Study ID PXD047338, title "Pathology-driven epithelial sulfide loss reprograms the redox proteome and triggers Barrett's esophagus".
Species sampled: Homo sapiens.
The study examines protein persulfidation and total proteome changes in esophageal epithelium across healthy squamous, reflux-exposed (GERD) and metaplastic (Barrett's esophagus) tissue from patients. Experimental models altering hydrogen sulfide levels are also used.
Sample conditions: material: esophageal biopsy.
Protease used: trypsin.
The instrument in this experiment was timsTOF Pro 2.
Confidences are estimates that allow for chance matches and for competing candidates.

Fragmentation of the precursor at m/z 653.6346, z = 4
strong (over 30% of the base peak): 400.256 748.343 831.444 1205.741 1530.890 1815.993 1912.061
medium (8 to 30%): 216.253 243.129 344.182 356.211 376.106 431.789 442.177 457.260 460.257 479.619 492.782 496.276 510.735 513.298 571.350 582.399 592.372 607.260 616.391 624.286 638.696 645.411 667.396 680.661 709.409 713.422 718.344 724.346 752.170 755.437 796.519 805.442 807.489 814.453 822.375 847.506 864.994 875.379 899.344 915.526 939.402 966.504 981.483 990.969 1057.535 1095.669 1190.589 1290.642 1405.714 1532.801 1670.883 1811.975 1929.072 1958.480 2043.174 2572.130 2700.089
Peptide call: ITLELLIGNNPEVGKGTHVIIPVGK [0.90]
Formula: C119H203N31O34
Calculated mass: 2610.5109 Da
Precursor error: -0.6 ppm
Cleavages seen: 6 of 24
Protein match: Protein-glutamine gamma-glutamyltransferase K (TGM1, P22735)
Protein positions: 163-187
Precursor neutral mass: 2610.509 Da
Stretches of unproven order: I1-E4, G8-N10, P11-V13, G14-I21, P22-K25
Peak assignments: y4 400.256; y12 1205.741; y15 1530.890; y18 1815.993; y19 1929.072; b4 457.260; b7 796.519; y16-17^2 814.453; y19-17 1912.061; internal-TLE 344.182